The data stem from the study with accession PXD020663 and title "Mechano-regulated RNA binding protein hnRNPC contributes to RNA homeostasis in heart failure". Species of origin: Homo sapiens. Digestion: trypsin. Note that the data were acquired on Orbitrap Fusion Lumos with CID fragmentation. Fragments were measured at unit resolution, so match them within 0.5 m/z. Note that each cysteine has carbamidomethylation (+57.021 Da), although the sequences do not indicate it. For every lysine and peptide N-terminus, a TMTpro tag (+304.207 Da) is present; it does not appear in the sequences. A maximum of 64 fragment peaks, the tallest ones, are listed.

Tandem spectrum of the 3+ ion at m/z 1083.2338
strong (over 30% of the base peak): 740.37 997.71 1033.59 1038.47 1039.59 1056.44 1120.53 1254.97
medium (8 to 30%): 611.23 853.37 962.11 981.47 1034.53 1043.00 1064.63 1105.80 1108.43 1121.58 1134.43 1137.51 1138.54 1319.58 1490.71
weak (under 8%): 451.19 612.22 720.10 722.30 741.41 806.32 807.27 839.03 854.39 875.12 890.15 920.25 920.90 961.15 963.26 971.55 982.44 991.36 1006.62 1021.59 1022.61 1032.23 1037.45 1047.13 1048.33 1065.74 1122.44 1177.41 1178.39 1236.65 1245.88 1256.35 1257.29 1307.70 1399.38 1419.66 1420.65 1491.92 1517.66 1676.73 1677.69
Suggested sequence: LM(ox)LQNISPSDAGEYTAVVGQLECK [99%]
Modified residues: oxidation on M2; Formula: C128[13C]14H233N31[15N]4O46S2; Calculated mass: 3246.6761 Da; Share of listed intensity explained: 83%; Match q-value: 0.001; From protein: Titin (TTN, Q8WZ42); Protein positions: 2851-2874; Organism: Homo sapiens; Precursor neutral mass: 3246.680 Da
Annotated peaks: [(451.19, "y(1)"), (611.23, "y(2)"), (612.22, "y(2) 13C"), (722.30, "y(3)-18"), (740.37, "y(3)"), (741.41, "y(3) 13C"), (806.32, "b(4)"), (839.03, "b(13)(2+)"), (853.37, "y(4)"), (854.39, "y(4) 13C"), (962.11, "b(15)-18(2+)"), (981.47, "y(5)"), (982.44, "y(5) 13C"), (997.71, "b(16)-18(2+)"), (1006.62, "b(16)(2+)"), (1033.59, "b(6)"), (1034.53, "b(6) 13C"), (1038.47, "y(6)"), (1039.59, "y(6) 13C"), (1047.13, "b(17)-18(2+)"), (1056.44, "b(17)(2+)"), (1064.63, "y(17)(2+)"), (1105.80, "b(18)(2+)"), (1108.43, "y(18)(2+)"), (1120.53, "b(7)"), (1121.58, "b(7) 13C"), (1134.43, "b(19)(2+)"), (1137.51, "y(7)"), (1138.54, "y(7) 13C"), (1236.65, "y(8)"), (1254.97, "b(21)(2+)"), (1307.70, "y(9)"), (1319.58, "b(22)(2+)"), (1419.66, "b(10)"), (1420.65, "b(10) 13C"), (1490.71, "b(11)"), (1676.73, "b(13)"), (1677.69, "b(13) 13C")]